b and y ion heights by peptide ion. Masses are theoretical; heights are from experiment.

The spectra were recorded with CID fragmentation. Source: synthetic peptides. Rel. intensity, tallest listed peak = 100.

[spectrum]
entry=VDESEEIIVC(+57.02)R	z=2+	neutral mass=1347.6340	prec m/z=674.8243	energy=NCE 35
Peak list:
215.103 / 3.9 "b2", 330.697 / 1.1 "y5^2+", 335.150 / 44.7 "y2"
344.145 / 7.2 "b3", 395.218 / 0.5 "y6^2+", 431.177 / 5.3 "b4"
434.218 / 100.0 "y3", 503.255 / 0.8 "y8^2+", 547.302 / 90.5 "y4"
560.220 / 12.1 "b5", 567.777 / 13.1 "y9^2+", 625.290 / 2.7 "y10^2+"
660.386 / 37.9 "y5", 689.262 / 13.6 "b6", 789.429 / 36.7 "y6"
802.346 / 47.4 "b7", 915.431 / 58.7 "b8", 918.471 / 16.9 "y7"
1005.503 / 23.5 "y8", 1014.499 / 32.8 "b9", 1134.546 / 13.0 "y9"
1174.530 / 10.1 "b10", 1249.573 / 1.8 "y10"

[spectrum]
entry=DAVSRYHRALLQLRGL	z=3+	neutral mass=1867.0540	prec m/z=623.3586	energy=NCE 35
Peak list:
187.071 / 2.4 "b2", 189.123 / 0.6 "y2", 265.140 / 0.5 "b5^2+"
286.140 / 2.1 "b3", 345.224 / 1.3 "y3", 350.229 / 0.7 "y6^2+"
373.172 / 1.1 "b4", 415.201 / 2.9 "b7^2+", 442.290 / 1.5 "y8^2+"
458.309 / 2.9 "y4", 493.252 / 4.6 "b8^2+", 520.340 / 11.3 "y9^2+"
529.273 / 6.2 "b5", 585.312 / 100.0 "b10^2+", 588.870 / 9.2 "y10^2+"
641.854 / 4.1 "b11^2+", 670.401 / 6.4 "y11^2+", 692.336 / 3.4 "b6"
699.451 / 7.6 "y6", 705.884 / 8.2 "b12^2+", 748.452 / 4.6 "y12^2+"
762.426 / 13.9 "b13^2+", 791.968 / 2.5 "y13^2+", 812.535 / 17.7 "y7"
829.395 / 4.0 "b7", 840.476 / 2.6 "b14^2+", 841.502 / 1.5 "y14^2+"
868.987 / 10.4 "b15^2+", 877.021 / 1.1 "y15^2+", 883.572 / 8.6 "y8"
985.496 / 2.3 "b8", 1039.673 / 0.5 "y9", 1056.533 / 0.1 "b9"
1169.617 / 0.1 "b10", 1176.732 / 0.1 "y10"

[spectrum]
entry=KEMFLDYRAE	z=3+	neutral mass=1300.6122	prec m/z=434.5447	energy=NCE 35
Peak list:
148.060 / 11.0 "y1", 188.103 / 0.3 "y3^2+", 195.096 / 0.5 "b3^2+"
219.098 / 5.6 "y2", 258.145 / 1.7 "b2", 269.635 / 13.0 "y4^2+"
325.173 / 48.0 "b5^2+", 327.148 / 43.9 "y5^2+", 375.199 / 16.1 "y3"
382.686 / 46.9 "b6^2+", 383.690 / 20.7 "y6^2+", 389.185 / 11.0 "b3"
457.224 / 6.3 "y7^2+", 464.218 / 7.5 "b7^2+", 522.745 / 2.6 "y8^2+"
536.254 / 100.0 "b4", 538.262 / 58.4 "y4", 542.268 / 16.4 "b8^2+"
577.787 / 37.4 "b9^2+", 587.266 / 4.9 "y9^2+", 649.338 / 28.4 "b5"
653.289 / 91.2 "y5", 764.365 / 8.2 "b6", 766.373 / 3.1 "y6"
913.441 / 0.1 "y7", 927.428 / 0.1 "b7"

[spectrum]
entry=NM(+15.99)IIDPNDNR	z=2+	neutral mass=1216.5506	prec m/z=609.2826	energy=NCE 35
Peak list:
175.119 / 0.4 "y1", 262.086 / 48.0 "b2", 289.162 / 11.9 "y2"
308.146 / 0.3 "y5^2+", 365.659 / 0.3 "y6^2+", 375.170 / 56.8 "b3"
404.189 / 2.1 "y3", 422.201 / 0.2 "y7^2+", 478.743 / 0.9 "y8^2+"
488.254 / 43.9 "b4", 518.232 / 1.9 "y4", 552.261 / 4.3 "y9^2+"
603.281 / 0.4 "b5", 615.284 / 57.4 "y5", 700.333 / 0.2 "b6"
730.311 / 100.0 "y6", 814.376 / 1.1 "b7", 843.396 / 72.7 "y7"
929.403 / 6.7 "b8", 956.480 / 52.3 "y8", 1043.446 / 1.4 "b9"
1103.515 / 0.1 "y9"

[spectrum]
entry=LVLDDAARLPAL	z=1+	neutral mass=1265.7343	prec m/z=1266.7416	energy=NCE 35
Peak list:
413.276 / 1.1 "y4", 441.271 / 0.7 "b4", 556.298 / 0.9 "b5"
569.377 / 2.5 "y5", 627.335 / 1.1 "b6", 640.414 / 2.6 "y6"
698.372 / 1.9 "b7", 711.451 / 98.4 "y7", 826.478 / 100.0 "y8"
854.473 / 42.2 "b8", 941.505 / 6.4 "y9", 967.557 / 18.4 "b9"
1054.589 / 3.1 "y10", 1064.610 / 1.3 "b10", 1135.647 / 10.9 "b11"
1153.658 / 44.1 "y11"

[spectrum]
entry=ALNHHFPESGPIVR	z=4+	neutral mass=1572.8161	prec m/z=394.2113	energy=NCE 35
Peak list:
137.597 / 0.6 "y2^2+", 175.119 / 1.6 "y1", 185.128 / 0.3 "b2"
191.768 / 0.1 "b5^3+", 242.666 / 25.1 "y4^2+", 271.176 / 2.1 "y5^2+"
274.187 / 33.5 "y2", 287.148 / 0.1 "b5^2+", 299.171 / 0.1 "b3"
314.692 / 0.7 "y6^2+", 316.156 / 0.7 "b8^3+", 345.167 / 0.4 "b9^3+"
360.682 / 1.6 "b6^2+", 364.174 / 1.5 "b10^3+", 379.214 / 0.2 "y7^2+"
380.205 / 0.1 "y10^3+", 387.271 / 20.5 "y3", 409.209 / 0.3 "b7^2+"
425.891 / 1.1 "y11^3+", 427.740 / 1.3 "y8^2+", 434.219 / 2.2 "b12^3+"
436.230 / 0.1 "b4", 463.906 / 2.8 "y12^3+", 467.242 / 0.4 "b13^3+"
473.730 / 4.8 "b8^2+", 484.324 / 6.2 "y4", 501.274 / 0.4 "y9^2+"
501.600 / 0.4 "y13^3+", 517.246 / 4.6 "b9^2+", 541.346 / 1.4 "y5"
545.757 / 100.0 "b10^2+", 573.289 / 0.4 "b5", 594.283 / 15.5 "b11^2+"
628.378 / 0.1 "y6", 638.333 / 0.1 "y11^2+", 650.825 / 3.1 "b12^2+"
720.358 / 0.5 "b6", 757.420 / 0.1 "y7", 817.410 / 0.1 "b7"
946.453 / 0.1 "b8"

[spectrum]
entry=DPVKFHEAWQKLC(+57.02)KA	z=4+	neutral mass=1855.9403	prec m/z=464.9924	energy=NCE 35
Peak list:
189.594 / 0.4 "y3^2+", 207.125 / 0.6 "y5^3+", 213.087 / 6.5 "b2"
218.150 / 3.0 "y2", 220.629 / 0.3 "b4^2+", 242.131 / 0.8 "b6^3+"
246.136 / 9.1 "y4^2+", 249.811 / 0.4 "y6^3+", 285.145 / 2.1 "b7^3+"
294.163 / 5.7 "b5^2+", 308.824 / 0.7 "b8^3+", 310.183 / 5.7 "y5^2+"
312.155 / 7.3 "b3", 335.516 / 1.0 "y8^3+", 362.692 / 12.0 "b6^2+"
370.850 / 1.2 "b9^3+", 374.213 / 2.6 "y6^2+", 378.181 / 13.2 "y3"
378.531 / 13.2 "y9^3+", 413.537 / 10.1 "b10^3+", 424.217 / 12.8 "y10^3+"
427.214 / 17.4 "b7^2+", 440.250 / 3.8 "b4", 456.235 / 72.3 "b11^3+"
467.252 / 0.9 "y7^2+", 473.240 / 13.1 "y11^3+", 491.265 / 20.5 "y4"
493.930 / 7.2 "b12^3+", 502.771 / 31.8 "y8^2+", 515.938 / 45.2 "y12^3+"
547.273 / 6.3 "b13^3+", 548.961 / 100.0 "y13^3+", 555.772 / 7.3 "b9^2+"
567.292 / 41.0 "y9^2+", 581.312 / 41.9 "y14^3+", 587.319 / 3.3 "b5"
619.360 / 16.1 "y5", 619.801 / 16.1 "b10^2+", 635.822 / 4.4 "y10^2+"
683.849 / 4.1 "b11^2+", 709.356 / 21.1 "y11^2+", 724.378 / 2.8 "b6"
740.391 / 1.7 "b12^2+", 747.418 / 2.7 "y6", 773.403 / 4.6 "y12^2+"
820.406 / 1.5 "b13^2+", 822.938 / 2.8 "y13^2+", 853.420 / 0.6 "b7"
871.464 / 0.1 "y14^2+", 924.457 / 0.9 "b8", 933.497 / 0.6 "y7"
1004.535 / 0.3 "y8", 1110.537 / 0.4 "b9", 1133.577 / 0.1 "y9"
1238.595 / 0.2 "b10"

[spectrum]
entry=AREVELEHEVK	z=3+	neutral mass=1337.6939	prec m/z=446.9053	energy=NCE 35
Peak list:
147.113 / 3.6 "y1", 179.098 / 0.1 "b3^2+", 188.116 / 0.1 "y3^2+"
228.146 / 3.9 "b2", 246.181 / 17.8 "y2", 256.645 / 9.4 "y4^2+"
293.153 / 1.3 "b5^2+", 321.166 / 1.4 "y5^2+", 349.695 / 1.3 "b6^2+"
357.188 / 7.4 "b3", 375.224 / 3.7 "y3", 377.708 / 18.9 "y6^2+"
414.217 / 1.2 "b7^2+", 456.257 / 7.3 "b4", 482.746 / 13.7 "b8^2+"
491.764 / 1.9 "y8^2+", 512.283 / 17.9 "y4", 547.267 / 100.0 "b9^2+"
556.285 / 1.1 "y9^2+", 585.299 / 28.7 "b5", 596.801 / 15.2 "b10^2+"
634.336 / 0.1 "y10^2+", 641.325 / 12.0 "y5", 698.383 / 9.7 "b6"
754.409 / 5.5 "y6", 827.426 / 10.1 "b7", 883.452 / 0.6 "y7"
964.485 / 0.4 "b8", 982.520 / 0.1 "y8", 1093.527 / 0.1 "b9"
1111.563 / 0.1 "y9"

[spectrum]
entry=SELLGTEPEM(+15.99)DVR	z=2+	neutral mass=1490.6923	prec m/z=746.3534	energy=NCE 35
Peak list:
217.082 / 3.1 "b2", 274.187 / 2.5 "y2", 330.166 / 19.3 "b3"
381.676 / 0.5 "y6^2+", 389.214 / 2.7 "y3", 443.250 / 15.4 "b4"
446.197 / 0.3 "y7^2+", 500.271 / 4.7 "b5", 525.232 / 1.6 "y9^2+"
536.250 / 2.2 "y4", 581.774 / 21.4 "y10^2+", 601.319 / 7.8 "b6"
638.316 / 27.0 "y11^2+", 665.292 / 2.0 "y5", 730.362 / 30.5 "b7"
762.345 / 100.0 "y6", 827.415 / 1.1 "b8", 891.388 / 33.1 "y7"
956.457 / 1.3 "b9", 992.435 / 21.6 "y8", 1049.457 / 71.9 "y9"
1103.493 / 2.1 "b10", 1162.541 / 8.8 "y10", 1218.519 / 2.4 "b11"
1275.625 / 1.1 "y11", 1317.588 / 3.1 "b12", 1404.667 / 0.1 "y12"

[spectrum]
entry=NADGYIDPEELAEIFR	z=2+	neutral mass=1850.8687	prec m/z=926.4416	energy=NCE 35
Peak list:
301.114 / 1.0 "b3", 322.187 / 5.2 "y2", 358.136 / 1.5 "b4"
435.271 / 7.1 "y3", 521.199 / 18.5 "b5", 552.290 / 0.7 "y9^2+"
564.314 / 16.4 "y4", 609.804 / 0.2 "y10^2+", 634.283 / 20.7 "b6"
635.351 / 19.0 "y5", 748.435 / 9.8 "y6", 749.310 / 29.7 "b7"
776.388 / 2.8 "y13^2+", 833.902 / 7.4 "y14^2+", 846.363 / 0.2 "b8"
869.420 / 2.7 "y15^2+", 877.478 / 4.3 "y7", 975.405 / 2.1 "b9"
1006.520 / 1.4 "y8", 1103.573 / 75.7 "y9", 1104.448 / 55.0 "b10"
1217.532 / 5.1 "b11", 1218.600 / 100.0 "y10", 1288.569 / 5.5 "b12"
1331.684 / 47.9 "y11", 1417.612 / 4.0 "b13", 1494.747 / 4.3 "y12"
1530.696 / 4.6 "b14", 1551.769 / 5.9 "y13", 1666.796 / 1.8 "y14"
1677.764 / 2.0 "b15"

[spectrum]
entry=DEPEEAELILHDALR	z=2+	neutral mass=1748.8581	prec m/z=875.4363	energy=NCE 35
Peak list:
245.077 / 0.2 "b2", 288.203 / 0.6 "y2", 342.130 / 0.8 "b3"
359.240 / 6.4 "y3", 419.251 / 0.1 "y7^2+", 471.172 / 1.0 "b4"
474.267 / 8.4 "y4", 475.793 / 0.8 "y8^2+", 540.314 / 0.5 "y9^2+"
575.833 / 1.5 "y10^2+", 600.215 / 2.0 "b5", 611.326 / 23.6 "y5"
640.354 / 4.5 "y11^2+", 671.252 / 3.4 "b6", 696.320 / 0.5 "b12^2+"
704.875 / 1.5 "y12^2+", 724.410 / 35.3 "y6", 753.402 / 100.0 "y13^2+"
788.380 / 0.7 "b14^2+", 800.294 / 6.5 "b7", 817.923 / 22.2 "y14^2+"
837.494 / 21.3 "y7", 913.379 / 8.1 "b8", 950.578 / 16.4 "y8"
1026.463 / 10.6 "b9", 1079.621 / 15.3 "y9", 1139.547 / 5.1 "b10"
1150.658 / 14.4 "y10", 1276.606 / 4.8 "b11", 1279.700 / 5.4 "y11"
1391.633 / 6.0 "b12", 1408.743 / 1.7 "y12", 1462.670 / 1.1 "b13"
1505.796 / 2.5 "y13", 1575.754 / 3.8 "b14"